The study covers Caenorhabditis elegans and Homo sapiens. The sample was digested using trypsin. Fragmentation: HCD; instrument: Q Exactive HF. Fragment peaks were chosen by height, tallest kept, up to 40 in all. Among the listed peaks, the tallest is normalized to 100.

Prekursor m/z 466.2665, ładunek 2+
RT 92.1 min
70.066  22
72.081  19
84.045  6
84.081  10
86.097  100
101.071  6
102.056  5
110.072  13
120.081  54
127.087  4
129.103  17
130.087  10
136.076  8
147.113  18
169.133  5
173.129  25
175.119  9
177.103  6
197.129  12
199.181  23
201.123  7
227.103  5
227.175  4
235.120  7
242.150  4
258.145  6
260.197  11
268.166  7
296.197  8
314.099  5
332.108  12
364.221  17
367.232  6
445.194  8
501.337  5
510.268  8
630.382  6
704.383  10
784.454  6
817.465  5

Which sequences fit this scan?
1. FGPELQIK (prob. 0.99)

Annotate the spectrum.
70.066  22 P immonium
72.081  19 unknown
84.045  6 E-H2O immonium
84.081  10 K-NH3 immonium
86.097  100 L/I immonium
101.071  6 Q immonium
102.056  5 E immonium
110.072  13 unknown
120.081  54 F immonium
127.087  4 unknown
129.103  17 y1-H2O
130.087  10 y1-NH3
136.076  8 unknown
147.113  18 y1
169.133  5 unknown
173.129  25 unknown
175.119  9 unknown
177.103  6 a2
197.129  12 unknown
199.181  23 unknown
201.123  7 unknown
227.103  5 internal PE
227.175  4 unknown
235.120  7 unknown
242.150  4 internal LQ
258.145  6 unknown
260.197  11 y2
268.166  7 unknown
296.197  8 unknown
314.099  5 unknown
332.108  12 unknown
364.221  17 y6 2+
367.232  6 unknown
445.194  8 unknown
501.337  5 y4
510.268  8 unknown
630.382  6 y5
704.383  10 unknown
784.454  6 y7
817.465  5 unknown

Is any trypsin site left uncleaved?
No site was missed.

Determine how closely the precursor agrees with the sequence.
The calculated m/z is 466.2660, so the error is +1.1 ppm.